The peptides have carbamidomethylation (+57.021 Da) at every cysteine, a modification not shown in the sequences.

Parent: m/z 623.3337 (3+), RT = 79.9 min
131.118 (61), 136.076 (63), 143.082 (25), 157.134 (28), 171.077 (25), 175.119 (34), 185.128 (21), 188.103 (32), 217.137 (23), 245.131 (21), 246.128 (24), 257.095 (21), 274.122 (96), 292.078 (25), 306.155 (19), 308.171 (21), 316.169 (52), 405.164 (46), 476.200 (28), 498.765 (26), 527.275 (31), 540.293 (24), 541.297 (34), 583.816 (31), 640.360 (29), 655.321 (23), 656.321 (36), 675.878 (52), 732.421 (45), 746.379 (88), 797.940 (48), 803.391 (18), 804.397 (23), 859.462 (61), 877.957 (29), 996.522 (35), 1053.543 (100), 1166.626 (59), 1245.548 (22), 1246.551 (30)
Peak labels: y_1 = 175.119, y_6 = 746.379, y_7 = 859.462, y_8 = 996.522, y_8 2+ = 498.765, y_9 = 1053.543, y_9 2+ = 527.275, y_10 = 1166.626, y_10 2+ = 583.816, y_11 2+ = 640.360, y_12 2+ = 675.878, y_13 2+ = 732.421, y_14 2+ = 797.940, y_15 2+ = 877.957, b_2 = 274.122, b_3 = 405.164, a_2 = 246.128, int(LA-CO) = 157.134, int(LA) = 185.128, int(ML-CO) = 217.137, int(ML) = 245.131, int(CM) = 292.078, int(LGH) = 308.171, int(MLA) = 316.169, int(CMLA) = 476.200
ID: ICMLAILGHITQENVR
Confidence: firm
Elemental formula: C80H138N24O23S2 | Calculated mass: 1866.9808 Da | Precursor error: -0.8 ppm | Bonds covered: 11 of 15 | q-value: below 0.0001 | Protein match: Chlorophyll binding protein (LHC, D7FKU4) | Species: Ectocarpus siliculosus | Measured neutral mass: 1866.979 Da | Stretches of unproven order: T11-V15

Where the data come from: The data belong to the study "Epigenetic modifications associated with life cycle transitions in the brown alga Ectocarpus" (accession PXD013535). Organism(s): Ectocarpus siliculosus. The sample: strain: Ec32; material: histones from isolated nuclei; extract: acid-extracted histones, SDS-PAGE gel band, protease digest. The protease used was trypsin. The measurements used Q Exactive HF-X as the mass spectrometer and HCD for fragmentation.